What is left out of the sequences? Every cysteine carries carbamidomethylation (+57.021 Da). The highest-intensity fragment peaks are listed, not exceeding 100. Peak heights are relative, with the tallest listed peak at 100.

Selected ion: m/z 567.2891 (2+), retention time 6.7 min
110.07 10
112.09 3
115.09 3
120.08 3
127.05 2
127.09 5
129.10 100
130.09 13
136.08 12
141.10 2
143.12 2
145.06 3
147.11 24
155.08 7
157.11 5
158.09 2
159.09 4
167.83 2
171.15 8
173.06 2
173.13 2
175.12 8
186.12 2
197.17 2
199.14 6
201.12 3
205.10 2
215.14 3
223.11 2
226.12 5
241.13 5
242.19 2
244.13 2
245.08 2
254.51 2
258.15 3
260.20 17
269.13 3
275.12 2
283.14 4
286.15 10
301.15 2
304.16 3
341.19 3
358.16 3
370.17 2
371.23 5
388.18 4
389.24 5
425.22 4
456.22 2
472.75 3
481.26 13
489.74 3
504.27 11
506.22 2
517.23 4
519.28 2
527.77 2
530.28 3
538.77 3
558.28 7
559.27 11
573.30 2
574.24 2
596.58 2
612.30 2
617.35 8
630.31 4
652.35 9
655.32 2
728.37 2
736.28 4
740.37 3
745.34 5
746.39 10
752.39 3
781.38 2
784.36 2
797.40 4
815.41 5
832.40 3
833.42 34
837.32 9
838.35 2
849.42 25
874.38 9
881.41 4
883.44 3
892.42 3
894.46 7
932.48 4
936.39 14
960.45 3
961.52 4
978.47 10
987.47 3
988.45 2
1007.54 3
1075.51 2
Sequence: GDKSELN[Deamidated]EIK
Certainty: 0.99
Modifications: deamidation on N7
Formula: C47H80N12O20
Calculated mass: 1132.5612 Da
Mass error: +2.2 ppm
Bonds covered: 9 of 9
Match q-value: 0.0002
Protein: Peptidyl-prolyl cis-trans isomerase G (PPIG, Q13427)
Residues: 383-392
Organism: Homo sapiens
Interpreted peaks:
129.10,y1-H2O
833.42,y7
147.11,y1
260.20,y2
481.26,y8++
130.09,y1-NH3
504.27,y4
746.39,y6
874.38,b8
617.35,y5
558.28,prec-H2O++
815.41,y7-H2O
389.24,y3
371.23,y3-H2O
745.34,b7
283.14,b3-H2O
630.31,b6
517.23,b5
388.18,b4
961.52,y8
472.75,y8-NH3++
987.47,b9
538.77,y9++
145.06,a2
301.15,b3
612.30,b6-H2O
370.17,b4-H2O
173.06,b2
242.19,y2-H2O

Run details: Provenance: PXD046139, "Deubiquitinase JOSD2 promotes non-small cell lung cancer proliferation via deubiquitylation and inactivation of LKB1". Organism of origin: Homo sapiens. Sample details: material: cell lysate affinity pull-down. Cleavage enzyme: trypsin. MS instrument: Q Exactive Plus | fragmentation: HCD.